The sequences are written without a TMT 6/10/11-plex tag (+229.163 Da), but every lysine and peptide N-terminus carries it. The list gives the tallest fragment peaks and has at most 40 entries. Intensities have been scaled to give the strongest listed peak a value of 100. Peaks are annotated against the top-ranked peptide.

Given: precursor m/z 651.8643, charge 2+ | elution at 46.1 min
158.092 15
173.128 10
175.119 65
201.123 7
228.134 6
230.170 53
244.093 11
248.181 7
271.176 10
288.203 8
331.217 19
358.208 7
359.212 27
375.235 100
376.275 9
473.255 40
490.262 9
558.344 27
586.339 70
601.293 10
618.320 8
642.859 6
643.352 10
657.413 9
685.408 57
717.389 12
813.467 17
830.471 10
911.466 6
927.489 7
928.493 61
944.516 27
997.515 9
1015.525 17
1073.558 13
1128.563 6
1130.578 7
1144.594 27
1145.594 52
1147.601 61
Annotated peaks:
175.12  y1 +R
288.20  y2 +L
375.24  y3 +S
490.26  y4 +D
618.32  y5 +Q
717.39  y6 +V
830.47  y7 +L
944.52  y8 +N
359.21  b1 +E
473.26  b2 +N
586.34  b3 +L
685.41  b4 +V
813.47  b5 +Q
928.49  b6 +D
1015.53  b7 +S
158.09  y1-17
271.18  y2-17
358.21  y3-17
601.29  y5-17
927.49  y8-17
911.47  b6-17
997.52  b7-18
331.22  a1
558.34  a3
657.41  a4
642.86  precursor-18^2+
643.35  precursor-17^2+
173.13  internal SL-28
201.12  internal SL
228.13  internal NL
244.09  internal QD
230.17  cleaved tag
Proposed peptides:
#1 ENLVQDSLR 0.99
PTMs: only the fixed ones
Elemental formula: C52[13C]4H96N15[15N]O19
Calculated mass: 1301.7142 Da
Share of listed intensity explained: 80%
Bond coverage: 8 of 8
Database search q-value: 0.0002
Taxon: Drosophila melanogaster
Precursor neutral mass: 1301.714 Da
Stretches of unproven order: none

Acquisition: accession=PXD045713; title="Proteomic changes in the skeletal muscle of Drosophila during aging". Species: Drosophila melanogaster. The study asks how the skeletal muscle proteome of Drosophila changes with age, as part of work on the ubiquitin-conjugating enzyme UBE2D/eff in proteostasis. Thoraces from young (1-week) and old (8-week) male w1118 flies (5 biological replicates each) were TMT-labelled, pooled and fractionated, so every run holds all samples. Protein cleavage by trypsin. MS/MS on Orbitrap Fusion, fragmentation by HCD.